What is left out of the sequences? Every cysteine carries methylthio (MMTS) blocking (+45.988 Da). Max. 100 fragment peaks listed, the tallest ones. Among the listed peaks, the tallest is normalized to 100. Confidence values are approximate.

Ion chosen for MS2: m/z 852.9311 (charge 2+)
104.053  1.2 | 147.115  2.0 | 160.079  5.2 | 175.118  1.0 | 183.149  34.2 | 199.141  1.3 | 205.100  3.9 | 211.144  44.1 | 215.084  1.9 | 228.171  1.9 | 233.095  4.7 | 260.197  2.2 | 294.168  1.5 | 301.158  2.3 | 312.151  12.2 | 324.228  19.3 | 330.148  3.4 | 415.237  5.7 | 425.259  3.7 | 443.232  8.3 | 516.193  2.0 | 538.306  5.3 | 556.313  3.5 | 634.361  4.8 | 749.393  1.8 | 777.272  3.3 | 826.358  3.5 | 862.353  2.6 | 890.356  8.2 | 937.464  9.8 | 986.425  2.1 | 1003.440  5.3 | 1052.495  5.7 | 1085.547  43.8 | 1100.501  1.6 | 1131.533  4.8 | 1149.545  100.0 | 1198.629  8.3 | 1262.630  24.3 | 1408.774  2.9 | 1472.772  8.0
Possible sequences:
* MTPILPDSTDM[+15.9949]NILK - 0.99
Modifications: oxidation on M11
Formula: C73H125N17O25S2
Calculated mass: 1703.8474 Da
Error: +0.1 ppm
Explained intensity: 86%
Bond coverage: 10 of 14
Protein: Vitellogenin (EOD39_12989, A0A662YPP2)
Protein positions: 924-938
Measured neutral mass: 1703.848 Da
Order taken from the database: M1-T2, S8-T9, M11-I13
Peak annotations: 104.053 [immonium M], 147.115 [y1], 183.149 [int(PI-CO)], 205.100 [a2], 211.144 [int(PI)], 215.084 [b2-H2O], 233.095 [b2], 260.197 [y2], 324.228 [int(PIL)], 330.148 [b3], 415.237 [a4], 443.232 [b4], 516.193 [int(PDSTD)], 538.306 [b5-H2O], 556.313 [b5], 634.361 [y5], 749.393 [y6], 937.464 [y8], 1052.495 [y9], 1085.547 [y10-CH4SO], 1131.533 [y10-H2O], 1149.545 [y10], 1198.629 [y11-CH4SO], 1262.630 [y11], 1408.774 [y13-CH4SO], 1472.772 [y13]

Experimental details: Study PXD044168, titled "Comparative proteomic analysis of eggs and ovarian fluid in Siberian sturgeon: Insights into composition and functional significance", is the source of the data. Sample species: Acipenser baerii. The digestion used trypsin. These spectra were measured on Orbitrap Exploris 480.